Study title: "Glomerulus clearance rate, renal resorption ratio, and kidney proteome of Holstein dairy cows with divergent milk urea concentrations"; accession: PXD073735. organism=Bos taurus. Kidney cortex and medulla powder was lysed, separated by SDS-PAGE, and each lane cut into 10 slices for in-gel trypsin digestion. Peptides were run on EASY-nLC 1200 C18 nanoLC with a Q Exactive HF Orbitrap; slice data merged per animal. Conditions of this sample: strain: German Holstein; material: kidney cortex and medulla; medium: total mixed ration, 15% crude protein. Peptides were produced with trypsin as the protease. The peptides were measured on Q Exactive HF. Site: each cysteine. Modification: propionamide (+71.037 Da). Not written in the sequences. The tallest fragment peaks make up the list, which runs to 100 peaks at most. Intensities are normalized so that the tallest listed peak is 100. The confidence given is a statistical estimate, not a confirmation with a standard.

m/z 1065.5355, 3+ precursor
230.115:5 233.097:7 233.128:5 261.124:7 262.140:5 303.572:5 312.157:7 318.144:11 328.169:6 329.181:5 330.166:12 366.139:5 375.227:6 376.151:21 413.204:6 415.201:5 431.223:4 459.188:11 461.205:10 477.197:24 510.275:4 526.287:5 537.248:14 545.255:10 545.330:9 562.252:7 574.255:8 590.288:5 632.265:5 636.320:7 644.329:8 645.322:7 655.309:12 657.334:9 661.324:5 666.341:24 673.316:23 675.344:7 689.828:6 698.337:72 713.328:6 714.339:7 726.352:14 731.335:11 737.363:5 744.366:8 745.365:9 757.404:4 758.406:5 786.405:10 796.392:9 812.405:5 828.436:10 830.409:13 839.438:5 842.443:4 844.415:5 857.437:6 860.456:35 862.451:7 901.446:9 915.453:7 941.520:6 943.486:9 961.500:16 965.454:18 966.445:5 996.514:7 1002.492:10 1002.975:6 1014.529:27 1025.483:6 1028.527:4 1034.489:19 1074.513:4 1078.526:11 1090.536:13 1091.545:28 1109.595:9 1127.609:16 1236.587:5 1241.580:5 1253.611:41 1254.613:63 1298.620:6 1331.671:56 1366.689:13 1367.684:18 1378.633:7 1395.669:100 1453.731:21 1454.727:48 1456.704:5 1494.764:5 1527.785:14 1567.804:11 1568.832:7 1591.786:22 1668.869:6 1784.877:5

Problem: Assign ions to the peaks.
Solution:
537.248: y4
636.320: y5
737.363: y6
965.454: y8
1078.526: y9
1241.580: y10
1298.620: y11
1395.669: y12
698.337: y12^2
1494.764: y13
1591.786: y14
796.392: y14^2
1034.489: y18^2
632.265: b5
731.335: b6
830.409: b7
943.486: b8
1014.529: b9
1127.609: b10
901.446: y8-CH4SO
1331.671: y12-CH4SO
1378.633: y12-NH3
666.341: y12-CH4SO^2
689.828: y12-NH3^2
1527.785: y14-CH4SO
1002.492: y18-CH4SO^2
1025.483: y18-H2O^2
713.328: b6-H2O
812.405: b7-H2O
996.514: b9-H2O
1109.595: b10-H2O
318.144: internal PGY
329.181: internal TQV
376.151: internal PYD
413.204: internal DTPV
477.197: internal PYDT
574.255: internal PYDTP
673.316: internal PYDTPV

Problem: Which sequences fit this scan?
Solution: {"WTDTQVVLALPYDTPVPGYLNNTVNTM[Oxidation]R": "confident"}

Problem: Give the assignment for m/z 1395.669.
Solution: m/z 1395.669 = y12; the last 12 residues (PGYLNNTVNTMR), charge 1+.

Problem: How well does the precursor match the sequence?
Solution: Referenced to the computed m/z of 1065.5324, the error is +2.9 ppm.

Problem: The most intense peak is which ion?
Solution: The peak at m/z 1395.669 belongs to y12, i.e. the last 12 residues (PGYLNNTVNTMR), charge 1+.

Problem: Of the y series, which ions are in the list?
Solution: y4, y5, y6, y8, y9, y10, y11, y12, y13, y14 and y18.